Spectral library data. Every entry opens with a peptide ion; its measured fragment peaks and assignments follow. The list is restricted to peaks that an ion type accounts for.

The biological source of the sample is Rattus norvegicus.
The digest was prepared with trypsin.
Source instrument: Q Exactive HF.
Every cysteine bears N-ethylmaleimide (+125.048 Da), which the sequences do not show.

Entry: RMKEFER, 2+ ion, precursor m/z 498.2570
84.045,0.03 (E-18 immonium);
84.081,0.38 (K-17 immonium);
102.054,0.07 (E immonium);
112.087,0.23 (R-17 immonium);
120.081,0.12 (F immonium);
157.108,0.15 (y1-18);
158.091,0.08 (y1-17);
175.119,1.00 (y1);
416.237,0.05 (b3);
451.231,0.12 (y3);
489.744,0.73 (p-17^2);
545.285,0.06 (b4);
580.262,0.04 (y4);
692.351,0.04 (b5);
708.354,0.08 (y5);
804.358,0.06 (b6-17);
821.395,0.20 (b6);
822.375,0.07 (y6-17);
839.407,0.22 (y6)
Certainty: 0.99

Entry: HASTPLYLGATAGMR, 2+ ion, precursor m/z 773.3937
110.071,0.65 (H immonium);
136.075,0.07 (Y immonium);
158.091,0.03 (y1-17);
175.119,0.14 (y1);
181.108,0.32 (a2);
183.149,0.03 (internal-PL-28);
209.103,1.00 (b2);
211.144,0.03 (internal-PL);
278.123,0.09 (b3-18);
296.135,0.11 (b3);
379.171,0.12 (b4-18);
397.181,0.10 (b4);
535.264,0.04 (y5);
663.320,0.11 (y7);
764.380,0.11 (p-18^2);
776.404,0.09 (y8);
939.469,0.11 (y9);
1149.605,0.61 (y11);
1250.641,0.10 (y12);
1319.666,0.06 (y13-18);
1337.685,0.44 (y13);
1408.717,0.16 (y14)
Certainty: 0.99

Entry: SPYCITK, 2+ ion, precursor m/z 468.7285
70.066,0.66 (P immonium);
74.061,0.06 (T immonium);
84.081,0.17 (K-17 immonium);
86.097,1.00 (L/I immonium);
129.102,0.28 (y1-18);
130.086,0.10 (y1-17);
136.075,0.29 (Y immonium);
147.112,0.22 (y1);
157.097,0.45 (a2);
185.092,0.15 (b2);
215.139,0.03 (internal-IT);
230.150,0.06 (y2-18);
233.128,0.13 (internal-PY-28);
248.160,0.22 (y2);
261.123,0.06 (internal-PY);
314.152,0.04 (internal-CI-28);
330.144,0.04 (b3-18);
342.147,0.01 (internal-CI);
348.155,0.02 (b3);
361.242,0.09 (y3);
364.131,0.05 (internal-YC-28);
392.128,0.12 (internal-YC);
425.212,0.45 (y6^2);
489.178,0.10 (internal-PYC);
505.209,0.02 (internal-YCI);
576.210,0.02 (b4);
589.303,0.18 (y4);
752.365,0.29 (y5);
849.420,0.03 (y6)
Certainty: 0.99

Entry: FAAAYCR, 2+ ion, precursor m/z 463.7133
112.087,0.02 (R-17 immonium);
115.087,0.04 (internal-AA-28);
120.081,1.00 (F immonium);
136.076,0.06 (Y immonium);
143.081,0.03 (internal-AA);
158.092,0.02 (y1-17);
175.119,0.10 (y1);
191.117,0.40 (a2);
214.118,0.02 (internal-AAA);
219.112,0.24 (b2);
290.149,0.04 (b3);
306.145,0.01 (internal-AAY);
364.132,0.01 (internal-YC-28);
386.148,0.08 (y2-17);
392.129,0.02 (internal-YC);
403.176,0.03 (y2);
566.238,0.08 (y3);
637.275,0.12 (y4);
708.312,0.33 (y5);
779.347,0.11 (y6)
Certainty: 0.99

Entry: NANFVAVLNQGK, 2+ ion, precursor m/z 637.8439
101.071,0.21 (Q immonium);
120.081,0.33 (F immonium);
129.102,1.00 (y1-18);
130.086,0.19 (y1-17);
147.112,0.30 (y1);
158.092,0.14 (a2);
186.087,0.18 (b2);
187.108,0.04 (y2-17);
204.134,0.06 (y2);
300.130,0.09 (b3);
332.194,0.04 (y3);
446.233,0.08 (y4);
447.192,0.04 (b4);
559.323,0.08 (y5);
658.393,0.07 (y6);
729.426,0.16 (y7);
828.483,0.08 (y8)
Certainty: 0.99